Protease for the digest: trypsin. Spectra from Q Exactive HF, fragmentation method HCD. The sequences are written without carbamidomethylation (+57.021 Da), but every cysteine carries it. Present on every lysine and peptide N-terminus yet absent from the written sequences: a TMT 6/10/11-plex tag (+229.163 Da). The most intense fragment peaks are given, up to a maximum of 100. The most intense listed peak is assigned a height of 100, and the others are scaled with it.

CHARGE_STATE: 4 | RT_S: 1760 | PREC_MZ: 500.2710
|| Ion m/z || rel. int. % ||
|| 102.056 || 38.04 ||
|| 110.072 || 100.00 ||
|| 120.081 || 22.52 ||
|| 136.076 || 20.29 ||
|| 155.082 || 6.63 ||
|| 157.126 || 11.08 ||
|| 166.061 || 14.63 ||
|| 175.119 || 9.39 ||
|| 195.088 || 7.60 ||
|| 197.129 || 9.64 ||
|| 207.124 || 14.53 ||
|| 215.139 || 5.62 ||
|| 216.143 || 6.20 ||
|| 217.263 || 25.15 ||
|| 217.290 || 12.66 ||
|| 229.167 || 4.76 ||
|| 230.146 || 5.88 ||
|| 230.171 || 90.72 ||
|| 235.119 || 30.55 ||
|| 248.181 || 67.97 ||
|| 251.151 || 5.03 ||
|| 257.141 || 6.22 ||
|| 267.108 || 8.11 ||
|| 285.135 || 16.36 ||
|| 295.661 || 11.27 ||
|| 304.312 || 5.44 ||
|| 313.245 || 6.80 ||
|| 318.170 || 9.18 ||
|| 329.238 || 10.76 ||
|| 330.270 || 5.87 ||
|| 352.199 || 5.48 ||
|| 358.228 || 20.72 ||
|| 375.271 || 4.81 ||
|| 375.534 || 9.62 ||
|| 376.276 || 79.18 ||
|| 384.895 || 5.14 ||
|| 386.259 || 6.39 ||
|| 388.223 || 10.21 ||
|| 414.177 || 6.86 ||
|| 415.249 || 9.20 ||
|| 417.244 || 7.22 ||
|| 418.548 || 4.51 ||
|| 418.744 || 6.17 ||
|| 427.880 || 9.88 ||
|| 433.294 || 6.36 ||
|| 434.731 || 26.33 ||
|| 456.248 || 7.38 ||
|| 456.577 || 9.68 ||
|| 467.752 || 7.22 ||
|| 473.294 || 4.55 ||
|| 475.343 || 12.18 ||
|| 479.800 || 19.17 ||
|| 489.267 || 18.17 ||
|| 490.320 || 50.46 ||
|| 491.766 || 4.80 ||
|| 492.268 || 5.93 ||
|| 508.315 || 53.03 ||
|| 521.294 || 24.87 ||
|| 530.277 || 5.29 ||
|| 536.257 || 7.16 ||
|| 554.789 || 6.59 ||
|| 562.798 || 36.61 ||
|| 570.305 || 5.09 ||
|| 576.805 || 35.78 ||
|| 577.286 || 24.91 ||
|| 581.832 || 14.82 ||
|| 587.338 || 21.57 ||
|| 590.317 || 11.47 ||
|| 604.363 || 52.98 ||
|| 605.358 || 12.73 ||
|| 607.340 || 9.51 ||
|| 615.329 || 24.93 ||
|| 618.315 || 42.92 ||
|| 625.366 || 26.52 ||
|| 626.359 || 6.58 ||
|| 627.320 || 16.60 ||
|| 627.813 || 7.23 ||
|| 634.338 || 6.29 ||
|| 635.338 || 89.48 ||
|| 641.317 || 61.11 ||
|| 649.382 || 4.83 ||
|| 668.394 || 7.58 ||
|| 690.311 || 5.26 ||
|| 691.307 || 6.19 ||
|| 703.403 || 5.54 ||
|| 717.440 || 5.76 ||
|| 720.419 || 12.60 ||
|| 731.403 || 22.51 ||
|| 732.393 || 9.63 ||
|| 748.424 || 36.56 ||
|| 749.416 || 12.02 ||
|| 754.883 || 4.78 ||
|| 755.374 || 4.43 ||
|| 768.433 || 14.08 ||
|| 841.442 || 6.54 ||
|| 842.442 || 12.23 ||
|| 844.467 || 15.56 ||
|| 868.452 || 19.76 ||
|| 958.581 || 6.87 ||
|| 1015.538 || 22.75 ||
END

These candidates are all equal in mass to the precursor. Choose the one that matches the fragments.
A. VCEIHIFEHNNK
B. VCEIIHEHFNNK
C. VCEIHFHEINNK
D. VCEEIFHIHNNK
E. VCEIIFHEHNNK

VCEIHFHEINNK, candidate C.

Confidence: 99%
Labelled peaks: 102.056 -> immonium E, 110.072 -> immonium H, 120.081 -> immonium F, 230.171 -> intact tag, 329.238 -> b1, 376.276 -> y1, 414.177 -> int(FHE), 427.880 -> b8+++, 434.731 -> b5++, 473.294 -> y2-NH3, 489.267 -> b2, 490.320 -> y2, 492.268 -> y6++, 576.805 -> b7++, 587.338 -> y3-NH3, 590.317 -> a3, 604.363 -> y3, 618.315 -> b3, 634.338 -> y8++, 641.317 -> b8++, 703.403 -> a4, 717.440 -> y4, 731.403 -> b4, 754.883 -> b10++, 868.452 -> b5, 1015.538 -> b6